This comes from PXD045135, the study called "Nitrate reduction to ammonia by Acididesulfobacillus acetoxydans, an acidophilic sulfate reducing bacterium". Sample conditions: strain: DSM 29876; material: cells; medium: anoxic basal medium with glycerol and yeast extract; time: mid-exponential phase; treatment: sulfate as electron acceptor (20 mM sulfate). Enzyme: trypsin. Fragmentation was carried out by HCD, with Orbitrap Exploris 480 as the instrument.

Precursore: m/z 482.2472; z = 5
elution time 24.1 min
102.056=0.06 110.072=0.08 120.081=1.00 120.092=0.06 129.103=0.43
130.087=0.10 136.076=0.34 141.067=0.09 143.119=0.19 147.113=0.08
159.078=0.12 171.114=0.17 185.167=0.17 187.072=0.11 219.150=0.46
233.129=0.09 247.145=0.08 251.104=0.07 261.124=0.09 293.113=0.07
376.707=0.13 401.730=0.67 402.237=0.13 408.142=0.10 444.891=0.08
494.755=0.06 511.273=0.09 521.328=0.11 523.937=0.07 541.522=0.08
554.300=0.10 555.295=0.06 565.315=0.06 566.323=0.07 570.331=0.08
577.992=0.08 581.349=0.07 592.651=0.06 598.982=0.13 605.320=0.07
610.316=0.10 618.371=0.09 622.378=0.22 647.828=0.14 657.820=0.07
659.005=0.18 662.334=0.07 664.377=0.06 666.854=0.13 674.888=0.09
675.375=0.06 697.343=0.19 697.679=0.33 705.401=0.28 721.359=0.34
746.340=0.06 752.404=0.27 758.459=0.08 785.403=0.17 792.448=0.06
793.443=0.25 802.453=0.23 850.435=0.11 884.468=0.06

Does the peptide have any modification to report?
No.

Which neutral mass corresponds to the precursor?
2406.200 Da; that is (m/z − 1.00728) times 5.

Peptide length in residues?
22 amino acid residues.

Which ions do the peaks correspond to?
102.056 is Imm-E; 110.072 is Imm-H; 120.081 is Imm-F; 129.103 is y1-H2O; 130.087 is y1-NH3; 136.076 is Imm-Y; 147.113 is y1; 219.150 is a2; 247.145 is b2; 402.237 is y4; 408.142 is int(DYE); 511.273 is y10 2+; 523.937 is y15 3+; 570.331 is y6; 610.316 is y12-H2O 2+; 647.828 is y13 2+; 659.005 is y18 3+; 697.343 is y19 3+; 697.679 is y19 3+ isotope; 721.359 is y14 2+; 785.403 is y15 2+; 884.468 is y9

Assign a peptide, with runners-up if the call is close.
FVADYEIKFGESHGEKPAPTGK (confidence 99%)

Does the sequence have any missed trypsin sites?
Missed after K8; count 1.